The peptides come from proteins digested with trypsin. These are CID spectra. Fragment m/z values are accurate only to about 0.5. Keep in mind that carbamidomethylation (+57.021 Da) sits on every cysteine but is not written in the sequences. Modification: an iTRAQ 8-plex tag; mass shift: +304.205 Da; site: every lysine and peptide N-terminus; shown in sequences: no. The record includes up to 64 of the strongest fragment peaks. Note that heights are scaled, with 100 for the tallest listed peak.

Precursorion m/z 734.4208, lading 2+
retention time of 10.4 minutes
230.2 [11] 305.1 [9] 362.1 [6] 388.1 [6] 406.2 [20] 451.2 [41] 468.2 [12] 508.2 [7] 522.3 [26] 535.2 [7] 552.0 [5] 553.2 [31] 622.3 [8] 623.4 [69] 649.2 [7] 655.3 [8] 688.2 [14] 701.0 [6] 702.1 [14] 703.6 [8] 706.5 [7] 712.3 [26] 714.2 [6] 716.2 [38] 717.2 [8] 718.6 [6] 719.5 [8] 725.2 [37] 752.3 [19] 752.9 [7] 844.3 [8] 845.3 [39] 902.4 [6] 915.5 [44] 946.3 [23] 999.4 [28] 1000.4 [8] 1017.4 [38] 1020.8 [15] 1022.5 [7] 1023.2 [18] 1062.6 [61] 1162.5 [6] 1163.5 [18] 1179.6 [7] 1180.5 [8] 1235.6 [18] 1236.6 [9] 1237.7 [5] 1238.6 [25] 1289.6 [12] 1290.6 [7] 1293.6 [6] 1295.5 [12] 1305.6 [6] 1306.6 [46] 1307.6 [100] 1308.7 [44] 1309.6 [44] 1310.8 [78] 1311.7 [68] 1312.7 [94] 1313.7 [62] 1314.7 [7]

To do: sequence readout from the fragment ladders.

The precursor at m/z 734.4208, charge 2+, has a neutral mass of 1466.827 Da.

Series: y; read from: C-terminus; start: water plus a proton (19.018):
y1 451.2: +432.2 = K(+304.21)
y2 522.3: +71.1 = A
y3 623.4: +101.1 = T
y4 752.3: +128.9 = E
y5 915.5: +163.2 = Y
y6 1062.6: +147.1 = F
Remainder from the last y ion to MH+: 405.2 = T with the terminal +304.21

b ions in order from the N-terminus, measured from a proton (1.007):
b1 406.2: +405.2 = T with the terminal +304.21
b2 553.2: +147.0 = F
b3 716.2: +163.0 = Y
b4 845.3: +129.1 = E
b5 946.3: +101.0 = T
b6 1017.4: +71.1 = A
Remainder from the last b ion to MH+ minus water: 432.4 = K(+304.21)

TFYETAK matches; calculated mass 1466.823 Da.

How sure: almost certain, 99%
Fragment matches: 451.2 is y1; 522.3 is y2; 623.4 is y3; 752.3 is y4; 915.5 is y5; 1062.6 is y6; 406.2 is b1; 553.2 is b2; 716.2 is b3; 845.3 is b4; 946.3 is b5; 1017.4 is b6; 535.2 is b2-H2O; 999.4 is b6-H2O; 688.2 is a3; 725.2 is p-H2O²⁺; 717.2 is b3 iso1; 1000.4 is b6-H2O iso1